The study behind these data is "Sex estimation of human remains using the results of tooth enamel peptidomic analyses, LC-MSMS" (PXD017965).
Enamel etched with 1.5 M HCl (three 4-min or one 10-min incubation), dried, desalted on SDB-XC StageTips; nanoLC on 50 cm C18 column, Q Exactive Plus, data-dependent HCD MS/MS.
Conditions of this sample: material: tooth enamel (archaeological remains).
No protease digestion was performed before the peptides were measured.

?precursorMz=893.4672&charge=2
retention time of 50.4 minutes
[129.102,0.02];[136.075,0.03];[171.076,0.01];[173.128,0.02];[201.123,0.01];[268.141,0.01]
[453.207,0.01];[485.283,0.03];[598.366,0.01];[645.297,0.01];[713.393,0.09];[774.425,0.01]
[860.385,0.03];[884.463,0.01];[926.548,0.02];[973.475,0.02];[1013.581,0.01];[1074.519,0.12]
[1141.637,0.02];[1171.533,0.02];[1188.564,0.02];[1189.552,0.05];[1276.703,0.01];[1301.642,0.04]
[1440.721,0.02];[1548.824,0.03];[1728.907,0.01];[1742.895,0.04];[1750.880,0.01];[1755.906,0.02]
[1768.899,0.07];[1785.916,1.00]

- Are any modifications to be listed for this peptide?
  The answer is no.

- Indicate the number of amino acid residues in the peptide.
  The peptide is 15 residues long.

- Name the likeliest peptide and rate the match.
  SLQRLNTLSQYSRYG
Assignment confidence: 99%

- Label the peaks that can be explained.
  y(5): 645.297
y(7): 860.385
y(8): 973.475
y(9): 1074.519
y(10): 1188.564
y(11): 1301.642
b(2): 201.123
b(4): 485.283
b(5): 598.366
b(8): 926.548
b(9): 1013.581
b(10): 1141.637
b(13)^2: 774.425
y(10)-NH3: 1171.533
y(12)-NH3: 1440.721
a(2): 173.128
p-H2O^2: 884.463
p: 1785.916
immonium Y: 136.075